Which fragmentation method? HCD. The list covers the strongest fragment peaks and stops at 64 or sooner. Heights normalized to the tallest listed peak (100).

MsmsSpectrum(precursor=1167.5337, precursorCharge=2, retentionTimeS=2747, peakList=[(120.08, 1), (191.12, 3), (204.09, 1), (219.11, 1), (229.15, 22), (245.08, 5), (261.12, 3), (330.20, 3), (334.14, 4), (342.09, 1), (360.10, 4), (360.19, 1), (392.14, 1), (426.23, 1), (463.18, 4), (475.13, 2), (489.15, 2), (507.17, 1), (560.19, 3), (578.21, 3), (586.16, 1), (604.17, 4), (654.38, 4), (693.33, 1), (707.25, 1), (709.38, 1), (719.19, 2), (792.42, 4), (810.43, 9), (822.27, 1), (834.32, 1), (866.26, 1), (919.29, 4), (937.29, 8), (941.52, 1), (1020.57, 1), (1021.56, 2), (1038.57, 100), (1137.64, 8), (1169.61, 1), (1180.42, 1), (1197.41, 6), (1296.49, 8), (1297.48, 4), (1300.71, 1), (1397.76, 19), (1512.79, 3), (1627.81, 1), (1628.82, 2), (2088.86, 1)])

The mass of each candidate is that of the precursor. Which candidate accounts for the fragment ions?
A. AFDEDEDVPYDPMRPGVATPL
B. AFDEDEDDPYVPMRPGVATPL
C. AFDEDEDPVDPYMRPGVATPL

B
Count the b and y ions that match: 14 for A, 19 for B and 12 for C.

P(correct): 0.99
Peak assignments: 1038.57 y10, 229.15 y2, 1397.76 y13, 1296.49 b11, 937.29 b8, 1137.64 y11, 1197.41 b10, 245.08 internal-DE, 360.10 internal-DED, 334.14 b3, 463.18 b4, 919.29 b8-H2O, 654.38 y7, 330.20 y3, 578.21 b5, 1512.79 y14, 560.19 b5-H2O, 191.12 a2, 261.12 internal-PY, 1021.56 y10-NH3, 1628.82 y15 isotope, 475.13 internal-DEDD, 120.08 immonium F, 1020.57 y10-H2O, 392.14 internal-FDE, 707.25 b6, 822.27 b7, 360.19 internal-PYV, 1627.81 y15, 507.17 internal-FDED, 342.09 internal-DED-H2O, 1300.71 y12, 426.23 internal-PGVAT, 2088.86 b19-NH3, 941.52 y9, 219.11 b2